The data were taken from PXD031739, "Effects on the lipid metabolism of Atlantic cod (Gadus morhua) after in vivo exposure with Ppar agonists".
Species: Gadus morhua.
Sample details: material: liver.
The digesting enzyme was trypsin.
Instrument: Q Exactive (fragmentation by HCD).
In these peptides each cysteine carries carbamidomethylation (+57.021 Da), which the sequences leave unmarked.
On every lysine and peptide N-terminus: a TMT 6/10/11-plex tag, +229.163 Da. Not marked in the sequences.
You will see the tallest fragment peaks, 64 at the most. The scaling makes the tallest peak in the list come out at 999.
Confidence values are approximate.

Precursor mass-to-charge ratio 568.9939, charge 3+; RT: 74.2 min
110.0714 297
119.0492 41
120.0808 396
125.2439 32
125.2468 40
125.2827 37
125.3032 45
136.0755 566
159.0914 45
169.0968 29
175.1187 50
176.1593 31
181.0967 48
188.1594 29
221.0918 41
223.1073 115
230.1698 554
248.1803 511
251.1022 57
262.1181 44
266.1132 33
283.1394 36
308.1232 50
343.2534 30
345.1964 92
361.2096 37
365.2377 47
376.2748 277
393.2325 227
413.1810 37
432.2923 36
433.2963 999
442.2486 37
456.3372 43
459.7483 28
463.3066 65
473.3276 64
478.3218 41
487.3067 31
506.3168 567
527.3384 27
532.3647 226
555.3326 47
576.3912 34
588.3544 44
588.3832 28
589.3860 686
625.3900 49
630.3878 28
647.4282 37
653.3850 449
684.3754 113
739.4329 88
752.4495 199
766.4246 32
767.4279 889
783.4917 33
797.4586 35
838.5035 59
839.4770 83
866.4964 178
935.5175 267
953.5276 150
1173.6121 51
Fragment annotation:
120.0808: Imm-F
136.0755: Imm-Y
221.0918: int. YG
223.1073: int. SY-CO
230.1698: cleaved tag
251.1022: int. SY
262.1181: int. FN
308.1232: int. SYG
365.2377: a1
376.2748: y1
393.2325: b1
433.2963: y2
478.3218: a2
506.3168: b2
532.3647: y3
589.3860: y4
625.3900: a3
653.3850: b3
739.4329: a4
752.4495: y5
767.4279: b4
838.5035: a5
839.4770: y6
866.4964: b5
935.5175: b6-H2O
953.5276: b6
1173.6121: b8
Match: YLFNVSYGVGK
Est. probability: 0.99
Modified residues: only the fixed ones | Chemical formula: C76[13C]8H127N15[15N]2O20 | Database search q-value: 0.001 | Protein: Dehydrogenase/reductase (SDR family) member 1 (A0A8C5F8E7) | Observed mass: 1703.960 Da | Residues whose order the peaks leave open: none